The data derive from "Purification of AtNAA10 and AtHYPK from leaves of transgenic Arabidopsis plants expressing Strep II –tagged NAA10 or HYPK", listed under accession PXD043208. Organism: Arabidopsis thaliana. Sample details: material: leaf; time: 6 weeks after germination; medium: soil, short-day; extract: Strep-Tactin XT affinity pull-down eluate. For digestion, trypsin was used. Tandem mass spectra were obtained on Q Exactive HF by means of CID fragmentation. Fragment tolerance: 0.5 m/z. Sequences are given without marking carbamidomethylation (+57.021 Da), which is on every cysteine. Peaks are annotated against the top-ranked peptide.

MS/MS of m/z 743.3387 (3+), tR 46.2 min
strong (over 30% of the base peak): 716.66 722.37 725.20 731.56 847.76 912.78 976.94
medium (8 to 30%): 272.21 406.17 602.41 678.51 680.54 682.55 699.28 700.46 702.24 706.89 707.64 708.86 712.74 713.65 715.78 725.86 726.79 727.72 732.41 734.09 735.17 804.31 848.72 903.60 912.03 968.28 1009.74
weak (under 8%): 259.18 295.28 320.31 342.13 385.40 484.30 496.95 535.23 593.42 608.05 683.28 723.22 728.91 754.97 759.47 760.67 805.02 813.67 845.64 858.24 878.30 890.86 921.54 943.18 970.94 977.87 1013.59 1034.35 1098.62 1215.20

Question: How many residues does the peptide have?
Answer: Peptide length = 19 residues.

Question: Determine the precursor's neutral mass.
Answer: (m/z − 1.00728) × 3 = 2226.994 Da.

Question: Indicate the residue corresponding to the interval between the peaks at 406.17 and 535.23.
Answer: The difference is 129.06, which corresponds to glutamate (E), residue mass 129.04.

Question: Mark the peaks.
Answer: 759.47 = y7; 1009.74 = y9; 602.41 = y11(2+); 682.55 = y12(2+); 804.31 = y14(2+); 847.76 = y15(2+); 912.03 = y16(2+); 976.94 = y17(2+); 406.17 = b3; 535.23 = b4; 921.54 = b16(2+); 970.94 = b17(2+); 593.42 = y11-H2O(2+); 912.78 = b16-H2O(2+) or b16-NH3(2+)

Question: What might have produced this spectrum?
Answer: M[Oxidation]EEESNECHGHITSLAVLR [very strong]